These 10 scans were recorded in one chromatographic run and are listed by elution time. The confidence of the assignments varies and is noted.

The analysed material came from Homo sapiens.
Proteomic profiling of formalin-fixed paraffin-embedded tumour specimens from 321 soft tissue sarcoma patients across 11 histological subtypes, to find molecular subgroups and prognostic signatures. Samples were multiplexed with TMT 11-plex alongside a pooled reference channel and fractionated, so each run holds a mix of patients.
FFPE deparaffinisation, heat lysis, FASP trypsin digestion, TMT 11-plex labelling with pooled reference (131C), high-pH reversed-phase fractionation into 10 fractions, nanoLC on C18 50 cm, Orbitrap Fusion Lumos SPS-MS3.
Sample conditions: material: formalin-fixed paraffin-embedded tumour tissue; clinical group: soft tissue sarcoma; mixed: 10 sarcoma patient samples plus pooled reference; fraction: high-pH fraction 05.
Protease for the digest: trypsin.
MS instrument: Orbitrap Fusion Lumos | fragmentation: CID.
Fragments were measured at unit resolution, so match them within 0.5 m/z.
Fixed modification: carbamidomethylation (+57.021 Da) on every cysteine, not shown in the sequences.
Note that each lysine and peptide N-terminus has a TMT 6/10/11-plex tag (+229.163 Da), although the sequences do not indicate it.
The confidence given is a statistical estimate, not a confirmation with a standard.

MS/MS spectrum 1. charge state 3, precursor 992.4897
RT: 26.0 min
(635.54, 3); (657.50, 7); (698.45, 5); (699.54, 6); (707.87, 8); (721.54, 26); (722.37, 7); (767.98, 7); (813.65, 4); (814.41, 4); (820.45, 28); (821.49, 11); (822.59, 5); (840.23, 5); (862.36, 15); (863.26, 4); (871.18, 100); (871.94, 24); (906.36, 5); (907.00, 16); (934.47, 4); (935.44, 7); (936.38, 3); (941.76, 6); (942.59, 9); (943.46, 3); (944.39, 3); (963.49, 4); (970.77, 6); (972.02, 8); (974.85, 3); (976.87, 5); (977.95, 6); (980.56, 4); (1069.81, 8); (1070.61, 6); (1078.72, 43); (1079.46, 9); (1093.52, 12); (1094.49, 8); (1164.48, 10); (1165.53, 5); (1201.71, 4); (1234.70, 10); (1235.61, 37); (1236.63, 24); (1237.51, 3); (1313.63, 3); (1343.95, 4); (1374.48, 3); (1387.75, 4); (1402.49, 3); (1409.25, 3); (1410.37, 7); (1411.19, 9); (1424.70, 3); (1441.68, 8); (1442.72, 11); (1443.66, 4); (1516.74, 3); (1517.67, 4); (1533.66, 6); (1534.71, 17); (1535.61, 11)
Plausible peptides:
1. SQNRPQGQSTQPSN(+0.98)AAGTN(+0.98)TTSASTPR, 90%
Monoisotopic mass: 2974.4179 Da
Intensity explained: 61%
Cleavages seen: 8 of 26
Organism: Homo sapiens
Order not fixed by the main ion series: S1-T10, P12-S13, G17-T18, T20-R27
Peak annotations:
871.18  b14(2+)
1078.72  b19(2+)
1235.61  y13
820.45  y8
721.54  b11(2+)
1236.63  y13 iso1
1534.71  y16
1093.52  y11
1535.61  y16 iso1
821.49  y8 iso1
1164.48  y12
1441.68  b11
1094.49  y11 iso1
767.98  y16(2+)
935.44  y9
657.50  b10(2+)
698.45  b4-NH3
906.36  b15(2+)
1165.53  y12 iso1
813.65  b13(2+)
1517.67  y16-NH3
980.56  b7-NH3
1424.70  b11-NH3
1516.74  y16-H2O
1313.63  b10
936.38  y9 iso1

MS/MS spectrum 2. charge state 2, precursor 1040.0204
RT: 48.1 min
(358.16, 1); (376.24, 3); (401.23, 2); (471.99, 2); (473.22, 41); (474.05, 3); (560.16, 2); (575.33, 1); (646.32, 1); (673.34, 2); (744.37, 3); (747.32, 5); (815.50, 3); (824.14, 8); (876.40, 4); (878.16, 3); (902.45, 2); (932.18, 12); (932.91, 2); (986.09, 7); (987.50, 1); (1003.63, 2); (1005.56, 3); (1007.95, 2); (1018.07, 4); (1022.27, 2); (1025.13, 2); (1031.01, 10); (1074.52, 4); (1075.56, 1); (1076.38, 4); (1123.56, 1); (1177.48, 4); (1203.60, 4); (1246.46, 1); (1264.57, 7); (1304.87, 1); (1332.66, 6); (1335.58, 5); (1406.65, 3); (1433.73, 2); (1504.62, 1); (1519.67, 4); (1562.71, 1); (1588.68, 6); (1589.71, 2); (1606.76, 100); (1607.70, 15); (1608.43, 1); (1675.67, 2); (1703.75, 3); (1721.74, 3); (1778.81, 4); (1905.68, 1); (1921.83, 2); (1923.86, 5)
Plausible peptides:
1. AGN(+0.98)SLAASTAEETAGSAQGR, 98%
Monoisotopic mass: 2078.0079 Da
Intensity explained: 78%
Cleavages seen: 14 of 19
Organism: Homo sapiens
Order not fixed by the main ion series: G15-R20
Peak annotations:
1606.76  y17
473.22  b3
1607.70  y17 iso1
1031.01  precursor-H2O(2+)
1264.57  y13
1332.66  b12
1588.68  y17-H2O
747.32  y8
1335.58  y14
1778.81  y19
1203.60  b11
1519.67  y16
876.40  y9
1076.38  y11
1177.48  y12
1074.52  b10
744.37  b6
815.50  b7
1406.65  y15
1703.75  y18-H2O
1721.74  y18
1005.56  y10
474.05  b3 iso1
902.45  b8
1433.73  b13
673.34  b5
575.33  y6
646.32  y7
1075.56  b10 iso1

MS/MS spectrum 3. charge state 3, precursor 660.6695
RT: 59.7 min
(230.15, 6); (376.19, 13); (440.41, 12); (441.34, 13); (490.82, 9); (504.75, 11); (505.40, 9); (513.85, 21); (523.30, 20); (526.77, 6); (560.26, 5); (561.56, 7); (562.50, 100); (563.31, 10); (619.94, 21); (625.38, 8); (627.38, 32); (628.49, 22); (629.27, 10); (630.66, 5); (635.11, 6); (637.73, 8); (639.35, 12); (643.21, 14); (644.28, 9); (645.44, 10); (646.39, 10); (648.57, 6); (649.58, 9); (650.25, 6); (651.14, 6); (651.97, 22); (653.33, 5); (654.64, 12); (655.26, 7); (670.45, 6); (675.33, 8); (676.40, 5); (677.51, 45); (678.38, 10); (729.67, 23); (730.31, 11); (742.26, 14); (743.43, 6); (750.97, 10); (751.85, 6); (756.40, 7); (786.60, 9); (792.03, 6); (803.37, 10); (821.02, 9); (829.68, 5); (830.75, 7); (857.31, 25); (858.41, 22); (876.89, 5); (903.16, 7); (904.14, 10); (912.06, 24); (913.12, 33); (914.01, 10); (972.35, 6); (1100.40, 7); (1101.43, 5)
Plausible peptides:
1. YKEEN(+0.98)DDFASFR, 98%
Monoisotopic mass: 1978.9678 Da
Intensity explained: 36%
Cleavages seen: 7 of 11
Organism: Homo sapiens
Order not fixed by the main ion series: Y1-E3, S10-R12
Peak annotations:
562.50  b5(2+)
677.51  b7(2+)
627.38  y5
857.31  y7
619.94  b6(2+)
742.26  y6
440.41  b3(2+)
504.75  b4(2+)
750.97  b8(2+)
786.60  b9(2+)
821.02  b10-H2O(2+)
972.35  y8
743.43  y6 iso1

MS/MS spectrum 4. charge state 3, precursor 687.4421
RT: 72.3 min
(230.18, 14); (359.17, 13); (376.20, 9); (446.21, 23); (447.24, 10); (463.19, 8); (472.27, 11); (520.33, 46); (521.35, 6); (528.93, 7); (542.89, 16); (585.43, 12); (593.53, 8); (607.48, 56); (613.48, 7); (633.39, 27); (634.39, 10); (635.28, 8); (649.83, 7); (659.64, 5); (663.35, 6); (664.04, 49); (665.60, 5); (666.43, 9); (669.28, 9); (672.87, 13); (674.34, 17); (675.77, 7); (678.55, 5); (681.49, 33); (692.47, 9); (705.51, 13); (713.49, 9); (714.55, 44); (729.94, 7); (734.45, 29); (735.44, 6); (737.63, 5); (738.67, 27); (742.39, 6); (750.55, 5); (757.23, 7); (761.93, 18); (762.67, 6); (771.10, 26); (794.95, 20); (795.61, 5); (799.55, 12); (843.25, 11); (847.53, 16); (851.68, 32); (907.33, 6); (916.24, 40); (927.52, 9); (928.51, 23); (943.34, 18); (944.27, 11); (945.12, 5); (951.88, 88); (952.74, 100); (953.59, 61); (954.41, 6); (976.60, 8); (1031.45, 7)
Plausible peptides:
1. ELIQKE(+14.02)LTIGSK, 85%
2. something unlisted, 15%
Monoisotopic mass: 2059.2861 Da
Intensity explained: 49%
Cleavages seen: 10 of 11
Organism: Homo sapiens
Order not fixed by the main ion series: K5-E6
Peak annotations:
607.48  b6(2+)
664.04  b7(2+)
520.33  y3
714.55  b8(2+)
681.49  precursor-H2O(3+)
851.68  y11(2+)
734.45  y5
633.39  y4
738.67  y9(2+)
771.10  b9(2+)
794.95  y10(2+)
761.93  b9-H2O(2+)
674.34  y8(2+)
847.53  y6
359.17  b1
705.51  b8-H2O(2+)
799.55  b10(2+)
585.43  b3
843.25  b11(2+)
472.27  b2
634.39  y4 iso1
376.20  y1
713.49  b4
463.19  y2
735.44  y5 iso1
521.35  y3 iso1
665.60  y8-H2O(2+)

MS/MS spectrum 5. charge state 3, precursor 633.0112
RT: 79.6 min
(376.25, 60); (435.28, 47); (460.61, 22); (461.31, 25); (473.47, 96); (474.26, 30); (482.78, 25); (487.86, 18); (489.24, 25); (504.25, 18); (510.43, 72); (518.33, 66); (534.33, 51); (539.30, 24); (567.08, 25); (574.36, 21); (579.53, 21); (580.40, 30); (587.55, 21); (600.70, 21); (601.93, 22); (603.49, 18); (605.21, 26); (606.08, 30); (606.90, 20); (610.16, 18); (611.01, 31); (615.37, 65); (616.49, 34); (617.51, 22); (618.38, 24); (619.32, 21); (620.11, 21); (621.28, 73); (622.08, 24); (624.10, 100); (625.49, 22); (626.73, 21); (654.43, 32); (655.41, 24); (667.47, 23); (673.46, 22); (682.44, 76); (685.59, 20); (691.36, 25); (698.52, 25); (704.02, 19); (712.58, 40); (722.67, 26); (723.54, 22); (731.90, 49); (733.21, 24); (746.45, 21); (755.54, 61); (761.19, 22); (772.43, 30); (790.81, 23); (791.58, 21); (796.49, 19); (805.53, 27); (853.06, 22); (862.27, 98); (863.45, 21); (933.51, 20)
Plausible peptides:
1. FQSVESGAN(+0.98)NVVFIR, 45%
2. FQSVESGANN(+0.98)VVFIR, 40%
3. something unlisted, 15%
Localization is not certain.
Organism: Homo sapiens
Peak annotations, assuming the first:
862.27  b14(2+) or y7
682.44  b11(2+)
518.33  b8(2+)
615.37  y5-H2O
534.33  y4
731.90  b12(2+)
435.28  y3
616.49  y5-H2O iso1
805.53  b13(2+)
691.36  b4
482.78  b7(2+)
539.30  y10(2+)
673.46  b4-H2O or b11-H2O(2+)
761.19  y14(2+)
574.36  b3-H2O
933.51  y8

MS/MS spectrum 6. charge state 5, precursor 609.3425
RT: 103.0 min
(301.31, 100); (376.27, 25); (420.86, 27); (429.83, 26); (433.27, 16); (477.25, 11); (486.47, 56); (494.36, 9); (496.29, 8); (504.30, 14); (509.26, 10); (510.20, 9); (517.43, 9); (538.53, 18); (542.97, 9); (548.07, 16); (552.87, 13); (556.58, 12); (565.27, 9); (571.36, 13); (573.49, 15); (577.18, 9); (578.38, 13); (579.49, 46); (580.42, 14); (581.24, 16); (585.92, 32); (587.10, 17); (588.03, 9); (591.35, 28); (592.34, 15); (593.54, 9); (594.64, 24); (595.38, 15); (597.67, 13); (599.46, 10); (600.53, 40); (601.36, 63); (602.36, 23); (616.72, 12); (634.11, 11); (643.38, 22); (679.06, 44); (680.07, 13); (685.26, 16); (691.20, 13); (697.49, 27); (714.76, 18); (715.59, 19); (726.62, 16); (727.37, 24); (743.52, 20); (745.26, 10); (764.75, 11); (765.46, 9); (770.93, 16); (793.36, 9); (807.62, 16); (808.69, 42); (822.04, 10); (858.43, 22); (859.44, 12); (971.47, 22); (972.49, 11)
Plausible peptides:
1. GELESILWQAEQPVSQTTTLPQK as its M+1 isotope, 90%
Monoisotopic mass: 3040.6487 Da
Intensity explained: 36%
Cleavages seen: 10 of 22
Organism: Homo sapiens
Order not fixed by the main ion series: G1-I6, Q9-A10, P13-S15, Q16-L20
Peak annotations:
301.31  y3(2+)
601.36  y3
579.49  b8(2+)
679.06  b10(2+)
376.27  y1
727.37  b5-H2O
602.36  y3 iso1
858.43  b6
971.47  b7
743.52  b11(2+)
807.62  b12(2+)
573.49  y8(2+)
504.30  y2
859.44  b6 iso1
972.49  b7 iso1

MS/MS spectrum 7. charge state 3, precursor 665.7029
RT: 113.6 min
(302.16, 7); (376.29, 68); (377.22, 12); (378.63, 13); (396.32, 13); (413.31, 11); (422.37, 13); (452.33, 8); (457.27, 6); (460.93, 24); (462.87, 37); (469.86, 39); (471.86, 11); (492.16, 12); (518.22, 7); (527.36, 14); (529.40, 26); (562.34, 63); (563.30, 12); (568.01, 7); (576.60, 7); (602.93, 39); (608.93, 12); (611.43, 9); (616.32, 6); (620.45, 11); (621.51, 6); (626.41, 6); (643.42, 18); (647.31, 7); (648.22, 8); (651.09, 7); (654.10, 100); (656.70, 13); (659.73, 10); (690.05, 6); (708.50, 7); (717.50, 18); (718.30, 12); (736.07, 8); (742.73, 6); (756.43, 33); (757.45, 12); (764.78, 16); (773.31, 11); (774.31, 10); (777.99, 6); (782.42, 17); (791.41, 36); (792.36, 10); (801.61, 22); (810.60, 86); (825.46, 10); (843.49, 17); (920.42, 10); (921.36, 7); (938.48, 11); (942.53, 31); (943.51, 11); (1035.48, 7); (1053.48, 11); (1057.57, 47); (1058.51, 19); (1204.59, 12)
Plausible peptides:
1. LNWLSVDFNN(+0.98)WK, 80%
2. LNWLSVDFN(+0.98)NWK, 20%
Localization is not certain.
Organism: Homo sapiens
Peak annotations, assuming the first:
810.60  b11(2+)
376.29  y1
562.34  y2
1057.57  b7
602.93  b8(2+)
469.86  y5(2+)
462.87  b6-H2O(2+)
791.41  y4
756.43  b4
942.53  b6
529.40  b7(2+)
801.61  b11-H2O(2+)
1058.51  b7 iso1
643.42  b3
717.50  b10(2+)
843.49  b5
527.36  y6(2+)
422.37  b5(2+)
396.32  y4(2+)
757.45  b4 iso1
1204.59  b8
563.30  y2 iso1
377.22  y1 iso1
620.45  y8(2+)
1053.48  y6
943.51  b6 iso1
471.86  b6(2+)
773.31  y4-H2O
938.48  y5
792.36  y4 iso1
920.42  y5-H2O
825.46  b5-H2O
611.43  y8-H2O(2+)
1035.48  y6-H2O
708.50  b10-H2O(2+)
651.09  b9-H2O(2+)
921.36  y5-H2O iso1
568.01  y7-H2O(2+)
518.22  y6-H2O(2+)
626.41  b3-NH3
457.27  b2

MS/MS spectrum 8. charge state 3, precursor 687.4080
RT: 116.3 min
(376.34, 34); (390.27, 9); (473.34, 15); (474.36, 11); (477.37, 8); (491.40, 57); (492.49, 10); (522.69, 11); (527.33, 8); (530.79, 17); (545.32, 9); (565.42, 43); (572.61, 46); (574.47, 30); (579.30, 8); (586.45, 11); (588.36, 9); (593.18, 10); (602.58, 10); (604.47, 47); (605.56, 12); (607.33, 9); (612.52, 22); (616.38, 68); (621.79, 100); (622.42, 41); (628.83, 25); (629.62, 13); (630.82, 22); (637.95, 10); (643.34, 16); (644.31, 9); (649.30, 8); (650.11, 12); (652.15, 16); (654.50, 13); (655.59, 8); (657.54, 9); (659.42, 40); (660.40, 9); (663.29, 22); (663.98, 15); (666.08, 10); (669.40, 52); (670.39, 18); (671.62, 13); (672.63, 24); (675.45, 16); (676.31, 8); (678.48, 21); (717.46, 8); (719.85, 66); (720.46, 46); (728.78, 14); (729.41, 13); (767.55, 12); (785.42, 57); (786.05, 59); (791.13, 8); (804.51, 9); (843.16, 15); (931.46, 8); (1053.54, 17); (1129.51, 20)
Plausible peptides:
1. SDQ(+0.98)VN(+0.98)GVLVLSLLDK, 90%
Monoisotopic mass: 2059.1818 Da
Intensity explained: 31%
Cleavages seen: 7 of 14
Organism: Homo sapiens
Order not fixed by the main ion series: S1-V7, L8-V9
Peak annotations:
491.40  y2
785.42  b13(2+)
604.47  y3
572.61  b9(2+)
565.42  y8(2+)
376.34  y1
628.83  b10(2+)
672.63  b11(2+)
643.34  b4-NH3 or y10(2+)
843.16  b14(2+)
473.34  y2-H2O
605.56  y3 iso1
586.45  y3-H2O
492.49  y2 iso1
804.51  y5
717.46  y4
931.46  b7

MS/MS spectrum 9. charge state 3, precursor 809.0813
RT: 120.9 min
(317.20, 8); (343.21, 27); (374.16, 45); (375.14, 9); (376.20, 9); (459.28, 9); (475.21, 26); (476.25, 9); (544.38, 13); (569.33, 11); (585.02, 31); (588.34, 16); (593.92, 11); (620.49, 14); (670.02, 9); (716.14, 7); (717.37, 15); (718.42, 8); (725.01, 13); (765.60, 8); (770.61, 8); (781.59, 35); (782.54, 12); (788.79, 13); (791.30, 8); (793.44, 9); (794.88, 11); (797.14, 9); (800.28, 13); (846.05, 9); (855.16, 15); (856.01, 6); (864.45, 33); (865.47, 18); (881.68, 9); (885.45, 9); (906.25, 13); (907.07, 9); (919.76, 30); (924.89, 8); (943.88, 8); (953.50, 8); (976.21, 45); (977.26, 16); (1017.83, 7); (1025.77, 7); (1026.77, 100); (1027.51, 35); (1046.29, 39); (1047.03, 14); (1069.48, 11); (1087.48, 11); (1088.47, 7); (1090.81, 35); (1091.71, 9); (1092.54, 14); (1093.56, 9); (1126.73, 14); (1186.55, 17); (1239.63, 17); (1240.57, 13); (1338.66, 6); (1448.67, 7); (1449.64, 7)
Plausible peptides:
1. IPESGGDN(+0.98)SVFDIFELTGAAR, 95%
Monoisotopic mass: 2424.2012 Da
Intensity explained: 73%
Cleavages seen: 14 of 20
Organism: Homo sapiens
Order not fixed by the main ion series: P2-E3, S4-D7, N8-S9, A20-R21
Peak annotations:
1026.77  b17(2+)
976.21  b16(2+)
374.16  y4
1046.29  b18-H2O(2+)
1090.81  b19(2+)
781.59  b13(2+)
864.45  y8
585.02  b10-H2O(2+)
919.76  b15(2+)
343.21  b1
475.21  y5
865.47  y8 iso1
1239.63  y11
1186.55  b10
588.34  y6
855.16  b14(2+)
717.37  y7
620.49  y11(2+)
1092.54  y10
1240.57  y11 iso1
725.01  b12(2+)
544.38  b9(2+)
569.33  b3
1069.48  b9-H2O
593.92  b10(2+)
1087.48  b9
476.25  y5 iso1
885.45  b7
375.14  y4 iso1
1093.56  y10 iso1
670.02  y12(2+)
846.05  b14-H2O(2+)
317.20  y3
718.42  y7 iso1
1088.47  b9 iso1
1448.67  b12
1449.64  b12 iso1
1338.66  y12

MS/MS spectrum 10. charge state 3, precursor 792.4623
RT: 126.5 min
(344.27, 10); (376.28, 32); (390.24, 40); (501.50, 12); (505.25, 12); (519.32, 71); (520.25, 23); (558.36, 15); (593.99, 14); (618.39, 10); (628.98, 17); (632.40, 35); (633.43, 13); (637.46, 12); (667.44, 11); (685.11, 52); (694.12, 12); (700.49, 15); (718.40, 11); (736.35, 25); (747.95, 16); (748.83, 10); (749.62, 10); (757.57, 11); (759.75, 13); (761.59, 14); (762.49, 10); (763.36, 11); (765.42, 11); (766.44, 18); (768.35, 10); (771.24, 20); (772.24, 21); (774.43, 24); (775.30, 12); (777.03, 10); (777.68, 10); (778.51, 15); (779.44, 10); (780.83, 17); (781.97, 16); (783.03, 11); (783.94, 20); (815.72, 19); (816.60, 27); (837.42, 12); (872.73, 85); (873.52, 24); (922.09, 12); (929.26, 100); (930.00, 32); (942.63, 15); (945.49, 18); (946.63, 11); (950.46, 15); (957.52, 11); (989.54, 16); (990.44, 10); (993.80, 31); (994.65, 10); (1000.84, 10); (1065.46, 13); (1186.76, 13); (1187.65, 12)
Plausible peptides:
1. EMLQTLGLASIDELIE(+14.02)K, 40%
2. something unlisted, 60%
Peak annotations:
929.26  b15(2+)
872.73  b14(2+)
519.32  y2
685.11  b11-H2O(2+)
632.40  y3
376.28  y1
520.25  y2 iso1
945.49  b6
989.54  y6
558.36  b8(2+)
593.99  b9(2+)
633.43  y3 iso1
637.46  b10(2+)
694.12  b11(2+)
946.63  b6 iso1
990.44  y6 iso1